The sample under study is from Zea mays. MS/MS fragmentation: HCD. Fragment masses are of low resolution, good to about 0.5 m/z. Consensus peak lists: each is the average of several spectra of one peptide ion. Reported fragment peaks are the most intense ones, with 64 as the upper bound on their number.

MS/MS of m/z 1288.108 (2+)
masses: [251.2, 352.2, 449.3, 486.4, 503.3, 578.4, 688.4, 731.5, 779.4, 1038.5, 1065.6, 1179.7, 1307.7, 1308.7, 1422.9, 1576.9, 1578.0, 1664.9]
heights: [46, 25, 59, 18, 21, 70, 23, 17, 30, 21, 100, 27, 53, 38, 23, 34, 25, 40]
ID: SYTSVAN(+0.98)GMSGVLELSEASIESSGAK
Estimated probability: 90%
Molecular formula: C107H175N27O44S | Explained intensity: 70% | Cleavages seen: 7 of 25 | Stretches of unproven order: S1-Y2, S4-S10, G11-L13, E14-L15, S16-I20, S22-K26
Assigned peaks:
251.2 b2
352.2 b3
449.3 y5
578.4 y6
1038.5 b11-H2O
1065.6 y11
1307.7 y13
1308.7 y13 iso1
1576.9 y16
1578.0 y16 iso1